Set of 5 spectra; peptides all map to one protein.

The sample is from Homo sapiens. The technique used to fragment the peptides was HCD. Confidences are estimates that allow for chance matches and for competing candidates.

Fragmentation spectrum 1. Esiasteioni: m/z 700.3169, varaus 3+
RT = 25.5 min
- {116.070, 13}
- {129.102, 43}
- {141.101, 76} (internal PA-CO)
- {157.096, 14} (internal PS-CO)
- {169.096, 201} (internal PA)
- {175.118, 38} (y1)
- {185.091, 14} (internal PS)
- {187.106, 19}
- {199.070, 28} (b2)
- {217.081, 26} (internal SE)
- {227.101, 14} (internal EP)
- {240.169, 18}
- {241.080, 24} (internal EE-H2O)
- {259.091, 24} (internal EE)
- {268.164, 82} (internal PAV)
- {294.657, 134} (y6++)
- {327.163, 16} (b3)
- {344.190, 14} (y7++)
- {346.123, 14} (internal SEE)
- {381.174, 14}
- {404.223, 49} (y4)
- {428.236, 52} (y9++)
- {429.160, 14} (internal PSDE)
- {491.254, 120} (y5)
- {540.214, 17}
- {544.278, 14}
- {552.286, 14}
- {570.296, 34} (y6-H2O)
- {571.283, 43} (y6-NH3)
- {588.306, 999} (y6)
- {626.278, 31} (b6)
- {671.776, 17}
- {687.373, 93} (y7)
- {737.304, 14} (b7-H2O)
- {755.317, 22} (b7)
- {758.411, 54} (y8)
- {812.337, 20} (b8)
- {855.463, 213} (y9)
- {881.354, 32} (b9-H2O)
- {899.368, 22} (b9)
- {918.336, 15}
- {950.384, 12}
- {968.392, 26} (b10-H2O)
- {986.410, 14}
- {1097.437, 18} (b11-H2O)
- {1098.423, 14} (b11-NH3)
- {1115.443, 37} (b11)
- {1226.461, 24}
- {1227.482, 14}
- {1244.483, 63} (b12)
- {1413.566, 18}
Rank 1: [-17.0265]-QSKPSDEGSSEEPAVPSGTAR 0.99

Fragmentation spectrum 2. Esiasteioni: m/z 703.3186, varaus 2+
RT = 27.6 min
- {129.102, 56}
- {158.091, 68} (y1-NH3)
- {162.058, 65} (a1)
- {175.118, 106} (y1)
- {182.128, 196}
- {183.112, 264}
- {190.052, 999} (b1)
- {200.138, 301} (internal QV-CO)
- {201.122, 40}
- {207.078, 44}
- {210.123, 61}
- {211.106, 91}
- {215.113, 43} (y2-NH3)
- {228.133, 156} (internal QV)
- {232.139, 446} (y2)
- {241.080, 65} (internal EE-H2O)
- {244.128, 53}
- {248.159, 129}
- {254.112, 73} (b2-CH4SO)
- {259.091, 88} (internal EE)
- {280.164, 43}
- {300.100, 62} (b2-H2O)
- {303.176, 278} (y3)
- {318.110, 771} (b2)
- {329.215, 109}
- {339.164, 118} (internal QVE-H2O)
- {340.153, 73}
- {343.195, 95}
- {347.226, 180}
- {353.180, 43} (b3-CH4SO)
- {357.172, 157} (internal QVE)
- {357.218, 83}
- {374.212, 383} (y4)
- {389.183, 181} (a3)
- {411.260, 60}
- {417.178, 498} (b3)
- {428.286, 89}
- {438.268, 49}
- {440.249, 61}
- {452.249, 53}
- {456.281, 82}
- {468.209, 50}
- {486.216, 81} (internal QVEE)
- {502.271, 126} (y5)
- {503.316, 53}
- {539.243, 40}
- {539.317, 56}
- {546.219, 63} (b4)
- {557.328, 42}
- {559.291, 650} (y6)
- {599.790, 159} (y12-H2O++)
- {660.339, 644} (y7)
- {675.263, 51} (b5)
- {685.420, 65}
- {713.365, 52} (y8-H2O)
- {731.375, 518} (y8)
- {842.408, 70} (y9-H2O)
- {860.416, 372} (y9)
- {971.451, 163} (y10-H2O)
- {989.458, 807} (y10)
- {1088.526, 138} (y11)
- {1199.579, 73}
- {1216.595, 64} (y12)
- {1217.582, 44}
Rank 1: [+42.0106]-M[+15.9949]QVEEATGQAAGR 0.99

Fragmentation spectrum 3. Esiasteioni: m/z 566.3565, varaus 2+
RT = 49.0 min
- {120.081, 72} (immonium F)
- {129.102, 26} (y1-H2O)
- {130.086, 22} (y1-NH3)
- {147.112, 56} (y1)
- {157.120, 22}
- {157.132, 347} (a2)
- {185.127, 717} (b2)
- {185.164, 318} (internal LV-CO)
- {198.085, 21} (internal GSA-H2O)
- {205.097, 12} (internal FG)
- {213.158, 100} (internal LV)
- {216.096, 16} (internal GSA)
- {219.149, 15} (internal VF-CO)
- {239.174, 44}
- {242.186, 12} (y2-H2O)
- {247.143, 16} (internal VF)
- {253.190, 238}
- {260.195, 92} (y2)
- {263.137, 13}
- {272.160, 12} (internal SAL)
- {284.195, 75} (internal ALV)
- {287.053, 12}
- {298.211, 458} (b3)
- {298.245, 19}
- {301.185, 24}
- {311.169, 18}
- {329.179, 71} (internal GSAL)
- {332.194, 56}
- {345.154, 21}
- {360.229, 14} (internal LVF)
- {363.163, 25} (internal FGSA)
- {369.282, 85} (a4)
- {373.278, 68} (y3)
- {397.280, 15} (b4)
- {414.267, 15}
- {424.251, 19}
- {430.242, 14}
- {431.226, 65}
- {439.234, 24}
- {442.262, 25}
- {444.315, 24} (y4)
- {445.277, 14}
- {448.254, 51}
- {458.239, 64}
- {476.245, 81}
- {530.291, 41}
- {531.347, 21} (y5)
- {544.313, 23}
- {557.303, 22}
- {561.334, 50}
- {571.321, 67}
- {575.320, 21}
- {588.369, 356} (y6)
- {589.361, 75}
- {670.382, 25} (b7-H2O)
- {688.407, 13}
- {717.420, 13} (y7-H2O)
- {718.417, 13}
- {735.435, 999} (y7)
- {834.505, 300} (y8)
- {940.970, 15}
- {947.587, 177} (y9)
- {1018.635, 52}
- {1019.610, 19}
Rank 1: LALVFGSALLK 0.99

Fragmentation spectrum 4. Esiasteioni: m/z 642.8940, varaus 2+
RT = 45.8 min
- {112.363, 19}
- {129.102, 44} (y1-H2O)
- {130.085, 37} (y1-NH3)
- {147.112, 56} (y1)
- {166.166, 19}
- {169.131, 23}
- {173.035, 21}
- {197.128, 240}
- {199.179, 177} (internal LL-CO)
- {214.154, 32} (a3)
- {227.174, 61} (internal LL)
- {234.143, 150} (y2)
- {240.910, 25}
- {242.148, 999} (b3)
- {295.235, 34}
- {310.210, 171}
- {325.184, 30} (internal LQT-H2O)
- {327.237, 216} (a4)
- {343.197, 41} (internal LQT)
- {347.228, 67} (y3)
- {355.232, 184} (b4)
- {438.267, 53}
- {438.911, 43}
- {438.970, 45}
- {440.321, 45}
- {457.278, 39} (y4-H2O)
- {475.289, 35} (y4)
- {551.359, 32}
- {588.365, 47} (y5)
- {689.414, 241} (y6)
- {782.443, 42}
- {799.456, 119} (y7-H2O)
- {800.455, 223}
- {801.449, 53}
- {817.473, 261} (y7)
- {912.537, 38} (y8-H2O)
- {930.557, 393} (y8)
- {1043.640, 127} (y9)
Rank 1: GALLLQTLQLSK 0.99

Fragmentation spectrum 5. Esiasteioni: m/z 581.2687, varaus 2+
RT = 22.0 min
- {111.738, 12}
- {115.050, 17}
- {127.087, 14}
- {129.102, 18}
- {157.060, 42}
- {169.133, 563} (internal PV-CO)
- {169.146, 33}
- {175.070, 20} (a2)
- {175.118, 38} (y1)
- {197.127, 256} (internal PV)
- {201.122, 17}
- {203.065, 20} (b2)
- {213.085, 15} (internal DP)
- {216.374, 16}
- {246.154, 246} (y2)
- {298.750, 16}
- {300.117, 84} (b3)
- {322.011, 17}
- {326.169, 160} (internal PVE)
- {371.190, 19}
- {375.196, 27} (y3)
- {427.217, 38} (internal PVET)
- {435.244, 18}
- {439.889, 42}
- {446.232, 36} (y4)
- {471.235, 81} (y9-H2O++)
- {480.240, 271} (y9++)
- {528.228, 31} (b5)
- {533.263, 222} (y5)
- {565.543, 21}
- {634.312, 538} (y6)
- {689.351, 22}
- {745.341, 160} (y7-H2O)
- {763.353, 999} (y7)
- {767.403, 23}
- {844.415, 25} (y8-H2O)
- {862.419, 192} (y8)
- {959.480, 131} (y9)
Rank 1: SDPVETSAEAR 0.99

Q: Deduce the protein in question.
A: Rho GTPase-activating protein 36 (ARHGAP36, Q6ZRI8).

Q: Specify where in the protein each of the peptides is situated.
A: MQVEEATGQAAGR (137-149), GALLLQTLQLSK (199-210), LALVFGSALLK (379-389), SDPVETSAEAR (473-483), QSKPSDEGSSEEPAVPSGTAR (489-509).

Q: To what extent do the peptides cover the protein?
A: Covered residues: 68/547 (12%).